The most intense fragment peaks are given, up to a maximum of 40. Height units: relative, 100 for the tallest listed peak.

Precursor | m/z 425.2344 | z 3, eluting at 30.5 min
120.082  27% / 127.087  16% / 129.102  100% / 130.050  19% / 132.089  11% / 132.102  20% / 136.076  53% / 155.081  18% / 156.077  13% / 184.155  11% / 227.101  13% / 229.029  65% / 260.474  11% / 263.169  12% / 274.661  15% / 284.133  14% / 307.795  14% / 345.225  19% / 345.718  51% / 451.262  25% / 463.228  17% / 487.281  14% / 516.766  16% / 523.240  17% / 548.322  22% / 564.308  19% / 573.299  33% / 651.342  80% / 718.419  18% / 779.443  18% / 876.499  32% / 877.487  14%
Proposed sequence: KDGPPKSFREL 0.99
PTMs: none
Elemental formula: C57H92N16O17
Monoisotopic mass: 1272.6826 Da
Precursor error: -1.0 ppm
Backbone bonds with an ion: 7 of 10
Precursor neutral mass: 1272.681 Da
Order taken from the database: D2-G3, F8-E10
Identified fragments:
ion	m/z
y1+	132.10
y4+	564.31
y5+	651.34
y6+	779.44
y7+	876.50
y8++	487.28
y10++	573.30
b2-NH3+	227.10
imm. F	120.08

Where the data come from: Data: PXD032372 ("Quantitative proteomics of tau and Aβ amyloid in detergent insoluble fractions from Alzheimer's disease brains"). Species: Homo sapiens. The sample: material: frontal cortex; clinical group: Alzheimer's disease. Protein cleavage by Lys-N. The instrument in this experiment was Orbitrap Eclipse; ions were fragmented by HCD.